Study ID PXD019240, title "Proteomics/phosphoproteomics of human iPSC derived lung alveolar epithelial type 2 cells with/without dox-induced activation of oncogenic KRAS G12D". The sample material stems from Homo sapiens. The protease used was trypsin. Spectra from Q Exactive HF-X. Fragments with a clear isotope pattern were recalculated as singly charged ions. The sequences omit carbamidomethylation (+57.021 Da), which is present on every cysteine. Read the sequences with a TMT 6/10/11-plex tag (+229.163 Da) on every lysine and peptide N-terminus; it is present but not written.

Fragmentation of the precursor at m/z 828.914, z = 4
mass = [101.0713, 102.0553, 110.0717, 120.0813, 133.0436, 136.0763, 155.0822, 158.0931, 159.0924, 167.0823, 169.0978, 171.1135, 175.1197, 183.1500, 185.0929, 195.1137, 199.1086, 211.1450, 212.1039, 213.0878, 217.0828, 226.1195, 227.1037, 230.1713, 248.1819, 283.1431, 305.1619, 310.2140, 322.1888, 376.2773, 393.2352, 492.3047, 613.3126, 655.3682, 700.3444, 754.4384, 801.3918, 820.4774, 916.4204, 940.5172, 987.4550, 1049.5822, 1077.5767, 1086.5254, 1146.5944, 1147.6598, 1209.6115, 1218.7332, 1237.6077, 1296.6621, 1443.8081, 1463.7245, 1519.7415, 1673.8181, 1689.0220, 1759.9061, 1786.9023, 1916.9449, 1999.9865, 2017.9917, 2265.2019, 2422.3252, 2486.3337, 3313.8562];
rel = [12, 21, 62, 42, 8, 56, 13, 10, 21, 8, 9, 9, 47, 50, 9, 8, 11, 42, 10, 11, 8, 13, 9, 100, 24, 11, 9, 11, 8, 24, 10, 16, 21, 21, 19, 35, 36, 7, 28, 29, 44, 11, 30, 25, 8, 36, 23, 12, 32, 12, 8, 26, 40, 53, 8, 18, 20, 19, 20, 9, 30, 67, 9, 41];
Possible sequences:
  YVYVWHCPQGPGLETPLVADTSGAYFR (confidence 0.99)
Calculated mass: 3311.6277 Da; Share of listed intensity explained: 72%; Bond coverage: 19 of 26; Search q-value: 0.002; From protein: FAD-dependent oxidoreductase domain-containing protein 1 (FOXRED1, Q96CU9); Position in protein: 325-351; Taxon: Homo sapiens; Observed mass: 3311.627 Da
Fragment ions: 101.0713 imm(Q) | 102.0553 imm(E) | 110.0717 imm(H) | 120.0813 imm(F) | 133.0436 imm(C(cam)) | 136.0763 imm(Y) | 155.0822 internal GP | 158.0931 y1-NH3 | 159.0924 imm(W) | 171.1135 internal GL | 175.1197 y1 | 183.1500 internal PL-CO | 199.1086 internal TP | 211.1450 internal PL | 212.1039 internal GPG | 217.0828 internal DT | 226.1195 internal PQ | 230.1713 cleaved tag | 283.1431 internal PQG | 305.1619 y2-NH3 | 310.2140 internal PLV | 322.1888 y2 | 393.2352 b1 | 492.3047 b2 | 613.3126 y5 | 655.3682 b3 | 700.3444 y6 | 754.4384 b4 | 801.3918 y7 | 916.4204 y8 | 940.5172 b5 | 987.4550 y9 | 1049.5822 a6 | 1077.5767 b6 | 1086.5254 y10 | 1209.6115 a7 | 1237.6077 b7 | 1296.6621 y12 | 1519.7415 b10 | 1673.8181 b12 | 1786.9023 b13